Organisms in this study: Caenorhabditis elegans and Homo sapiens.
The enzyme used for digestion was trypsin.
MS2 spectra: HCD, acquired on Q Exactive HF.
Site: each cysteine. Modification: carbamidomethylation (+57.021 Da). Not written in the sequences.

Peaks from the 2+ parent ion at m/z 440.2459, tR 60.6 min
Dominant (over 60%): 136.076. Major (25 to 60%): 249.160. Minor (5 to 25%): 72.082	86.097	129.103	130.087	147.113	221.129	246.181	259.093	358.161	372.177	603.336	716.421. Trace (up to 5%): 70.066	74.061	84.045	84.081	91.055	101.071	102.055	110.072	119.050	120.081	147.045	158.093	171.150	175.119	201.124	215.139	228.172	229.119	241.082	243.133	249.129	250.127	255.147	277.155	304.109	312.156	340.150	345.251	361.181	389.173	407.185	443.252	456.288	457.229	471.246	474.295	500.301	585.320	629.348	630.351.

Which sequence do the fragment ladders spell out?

The precursor at m/z 440.2459, charge 2+, has a neutral mass of 878.477 Da.

In the y series, reading runs from the C-terminus and begins at water plus a proton (19.018):
y1 147.113: +128.095 = K
y2 246.181: +99.068 = V
y3 345.251: +99.070 = V
y4 474.295: +129.044 = E
y5 603.336: +129.041 = E
y6 716.421: +113.085 = L/I
From the last y ion to the whole peptide (MH+): 163.06 = Y

Match = YLEEVVK, mass (calc.) = 878.475 Da. The mass differences alone cannot distinguish L from I.

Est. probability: 0.99
Peak assignments:
- imm. V, 72.082
- imm. E-H2O, 84.045
- imm. K-NH3, 84.081
- imm. L/I, 86.097
- imm. E, 102.055
- y1-H2O+, 129.103
- y1-NH3+, 130.087
- imm. Y, 136.076
- y1+, 147.113
- int(EV-CO), 201.124
- int(LE-CO), 215.139
- y2-H2O+, 228.172
- int(EV), 229.119
- int(EE-H2O), 241.082
- int(LE), 243.133
- y2+, 246.181
- a2+, 249.160
- int(EE), 259.093
- b2+, 277.155
- int(EEV-H2O), 340.150
- y3+, 345.251
- int(EEV), 358.161
- int(LEE), 372.177
- y4-H2O+, 456.288
- int(EEVV), 457.229
- int(LEEV), 471.246
- y4+, 474.295
- y5-H2O+, 585.320
- y5+, 603.336
- y6+, 716.421